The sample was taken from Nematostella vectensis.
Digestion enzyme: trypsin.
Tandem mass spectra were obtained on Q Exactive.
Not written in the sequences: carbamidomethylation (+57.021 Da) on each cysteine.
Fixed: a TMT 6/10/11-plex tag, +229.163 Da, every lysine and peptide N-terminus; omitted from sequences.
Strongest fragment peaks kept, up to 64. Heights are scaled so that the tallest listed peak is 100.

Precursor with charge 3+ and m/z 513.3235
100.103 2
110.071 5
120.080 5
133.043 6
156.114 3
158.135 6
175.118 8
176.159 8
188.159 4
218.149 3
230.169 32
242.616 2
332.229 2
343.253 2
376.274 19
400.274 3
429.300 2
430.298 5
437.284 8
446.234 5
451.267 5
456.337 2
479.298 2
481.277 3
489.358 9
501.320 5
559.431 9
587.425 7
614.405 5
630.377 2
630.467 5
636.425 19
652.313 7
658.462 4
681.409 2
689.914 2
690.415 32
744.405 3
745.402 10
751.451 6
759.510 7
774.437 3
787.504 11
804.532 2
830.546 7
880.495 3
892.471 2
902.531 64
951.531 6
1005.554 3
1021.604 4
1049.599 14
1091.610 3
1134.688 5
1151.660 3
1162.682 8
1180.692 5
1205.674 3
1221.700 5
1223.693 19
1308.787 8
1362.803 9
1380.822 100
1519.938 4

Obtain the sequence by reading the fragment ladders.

For the precursor at m/z 513.3235 in charge state 3+, the neutral mass is 1536.949 Da.

y-ion ladder, read starting at the C-terminus, from H2O plus a proton (19.018):
y1 376.274: +357.256 = K(+229.16)
y2 489.358: +113.084 = L/I
y3 636.425: +147.067 = F
y4 751.451: +115.026 = D
y5 880.495: +129.044 = E
y6 951.531: +71.036 = A
MH+ minus the last y ion: 586.42 = K(+229.16) with the terminal +229.16

b-ion series, N-terminus onward, starting at 1.007 (a proton):
b1 587.425: +586.418 = K(+229.16) with the terminal +229.16
b2 658.462: +71.037 = A
b3 787.504: +129.042 = E
b4 902.531: +115.027 = D
b5 1049.599: +147.068 = F
b6 1162.682: +113.083 = L/I
MH+ minus water minus the last b ion: 357.26 = K(+229.16)

The matched peptide reads KAEDFLK and has a calculated mass of 1536.948 Da. The masses do not tell L from I, so that choice is not read from the ladders.

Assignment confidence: 0.99
Assigned peaks:
ion	m/z
y1+	376.274
y2+	489.358
y3+	636.425
y4+	751.451
y5+	880.495
y6+	951.531
b1+	587.425
b2+	658.462
b3+	787.504
b4+	902.531
b5+	1049.599
b6+	1162.682
a1+	559.431
a2+	630.467
a3+	759.510
a5+	1021.604
a6+	1134.688
imm F	120.080
intact tag	230.169